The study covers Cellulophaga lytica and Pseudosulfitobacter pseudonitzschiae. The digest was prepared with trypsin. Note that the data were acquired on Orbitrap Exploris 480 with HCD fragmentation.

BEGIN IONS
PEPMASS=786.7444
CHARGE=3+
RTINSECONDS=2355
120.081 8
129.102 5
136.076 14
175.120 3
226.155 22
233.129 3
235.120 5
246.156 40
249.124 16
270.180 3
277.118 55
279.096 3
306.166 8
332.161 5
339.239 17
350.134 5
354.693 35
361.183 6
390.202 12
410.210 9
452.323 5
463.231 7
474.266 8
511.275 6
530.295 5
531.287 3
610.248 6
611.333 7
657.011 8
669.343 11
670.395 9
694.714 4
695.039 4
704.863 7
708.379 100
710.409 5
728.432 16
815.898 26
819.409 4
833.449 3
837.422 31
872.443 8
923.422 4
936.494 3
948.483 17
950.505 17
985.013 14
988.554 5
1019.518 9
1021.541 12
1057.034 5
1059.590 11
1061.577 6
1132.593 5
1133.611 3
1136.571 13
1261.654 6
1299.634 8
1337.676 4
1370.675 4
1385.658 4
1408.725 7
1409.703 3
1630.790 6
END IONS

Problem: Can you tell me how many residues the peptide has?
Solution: 20 residues in total.

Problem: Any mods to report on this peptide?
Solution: The answer is no.

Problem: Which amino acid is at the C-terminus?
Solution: R, that is, arginine.

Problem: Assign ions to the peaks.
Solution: 120.08 (F immonium); 136.08 (Y immonium); 175.12 (y1); 226.16 (internal PK); 235.12 (internal PH); 246.16 (y2); 249.12 (a2); 277.12 (b2); 279.10 (internal YD); 306.17 (y5^2+); 332.16 (internal PYA); 339.24 (internal LPK); 350.13 (internal AYD); 354.69 (y6^2+); 361.18 (y3); 390.20 (b3); 410.21 (y7-18^2+); 452.32 (internal LPKL); 463.23 (internal PHID); 474.27 (y4); 511.28 (y9^2+); 530.30 (b9^2+); 610.25 (internal PYAYD); 611.33 (y5); 657.01 (y17^3+); 669.34 (b11^2+); 670.40 (internal PKLPYA); 704.86 (b12^2+); 708.38 (y6); 728.43 (b6); 815.90 (y14^2+); 819.41 (y7-18); 837.42 (y7); 872.44 (y15^2+); 936.49 (y16^2+); 950.51 (y8); 985.01 (y17^2+); 988.55 (b8); 1021.54 (y9); 1057.03 (b18^2+); 1059.59 (b9); 1136.57 (y10); 1299.63 (y11); 1337.68 (b11); 1370.68 (y12); 1408.73 (b12); 1630.79 (y14)

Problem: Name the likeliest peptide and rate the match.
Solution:
- FELPKLPYAYDALEPHIDAR [very strong, 99%]